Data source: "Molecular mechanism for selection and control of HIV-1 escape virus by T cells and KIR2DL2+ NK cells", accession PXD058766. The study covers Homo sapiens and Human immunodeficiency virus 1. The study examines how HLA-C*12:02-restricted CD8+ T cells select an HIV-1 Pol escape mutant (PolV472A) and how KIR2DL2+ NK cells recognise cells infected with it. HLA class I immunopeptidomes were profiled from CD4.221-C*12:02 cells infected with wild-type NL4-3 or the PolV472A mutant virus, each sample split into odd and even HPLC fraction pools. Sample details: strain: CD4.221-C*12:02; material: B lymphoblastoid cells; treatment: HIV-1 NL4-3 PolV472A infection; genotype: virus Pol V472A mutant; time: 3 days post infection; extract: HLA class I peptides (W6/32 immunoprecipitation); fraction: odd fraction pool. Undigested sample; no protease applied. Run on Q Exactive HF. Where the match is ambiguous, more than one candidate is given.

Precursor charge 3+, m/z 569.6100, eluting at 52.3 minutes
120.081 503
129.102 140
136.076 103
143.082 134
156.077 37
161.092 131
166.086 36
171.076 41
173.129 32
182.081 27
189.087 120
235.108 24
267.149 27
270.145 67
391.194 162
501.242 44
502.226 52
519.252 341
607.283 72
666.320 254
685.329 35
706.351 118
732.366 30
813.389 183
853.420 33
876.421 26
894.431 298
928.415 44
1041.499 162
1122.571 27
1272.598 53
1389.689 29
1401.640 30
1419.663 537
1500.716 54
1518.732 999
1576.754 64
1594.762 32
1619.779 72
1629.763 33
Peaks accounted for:
120.081 imm. F
161.092 a2
171.076 b2-H2O
189.087 b2
270.145 b3-H2O
391.194 y3
501.242 y4-H2O
502.226 y4-NH3
519.252 y4
666.320 y5
813.389 y6
876.421 b8-H2O
894.431 b8
928.415 y7
1041.499 b9
1272.598 y10
1419.663 y11
1500.716 y12-H2O
1518.732 y12
1619.779 y13
Peptide matches: {"STVFRSTDFFQSRE": "99%"}
Molecular formula: C75H111N21O25; Intensity explained: 80%; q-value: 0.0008; Precursor neutral mass: 1705.808 Da; Order not fixed by the main ion series: R5-T7, S12-E14